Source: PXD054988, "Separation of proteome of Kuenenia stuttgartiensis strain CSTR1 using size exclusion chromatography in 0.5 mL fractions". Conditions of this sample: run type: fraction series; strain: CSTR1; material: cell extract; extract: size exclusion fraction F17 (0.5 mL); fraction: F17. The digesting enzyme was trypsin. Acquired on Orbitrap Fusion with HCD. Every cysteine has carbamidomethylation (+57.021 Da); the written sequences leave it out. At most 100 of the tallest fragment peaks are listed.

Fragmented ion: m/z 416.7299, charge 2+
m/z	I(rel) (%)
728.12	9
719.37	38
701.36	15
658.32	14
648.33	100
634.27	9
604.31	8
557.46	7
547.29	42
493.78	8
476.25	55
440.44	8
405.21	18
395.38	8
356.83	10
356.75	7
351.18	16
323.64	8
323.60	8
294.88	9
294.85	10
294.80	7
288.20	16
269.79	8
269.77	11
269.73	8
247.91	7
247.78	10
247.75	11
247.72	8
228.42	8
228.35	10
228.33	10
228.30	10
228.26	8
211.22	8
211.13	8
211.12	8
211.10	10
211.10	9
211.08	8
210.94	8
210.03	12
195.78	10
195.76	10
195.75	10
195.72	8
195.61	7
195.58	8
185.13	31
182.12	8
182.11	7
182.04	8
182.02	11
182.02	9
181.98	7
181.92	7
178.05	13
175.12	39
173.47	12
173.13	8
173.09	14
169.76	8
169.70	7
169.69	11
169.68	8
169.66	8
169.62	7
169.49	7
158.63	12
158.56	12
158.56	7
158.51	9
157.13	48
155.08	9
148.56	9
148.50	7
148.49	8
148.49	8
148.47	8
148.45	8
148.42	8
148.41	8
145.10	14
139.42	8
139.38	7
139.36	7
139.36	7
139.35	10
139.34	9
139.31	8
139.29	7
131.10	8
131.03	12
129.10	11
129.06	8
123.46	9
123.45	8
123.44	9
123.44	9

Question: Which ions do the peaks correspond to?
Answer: y1+ at 175.12, y3+ at 405.21, y4+ at 476.25, y5+ at 547.29, y6+ at 648.33, y7+ at 719.37, b2+ at 185.13, y7-H2O+ at 701.36, y7-H2O++ at 351.18, a2+ at 157.13

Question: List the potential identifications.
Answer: LATAATER
Reliability: 99%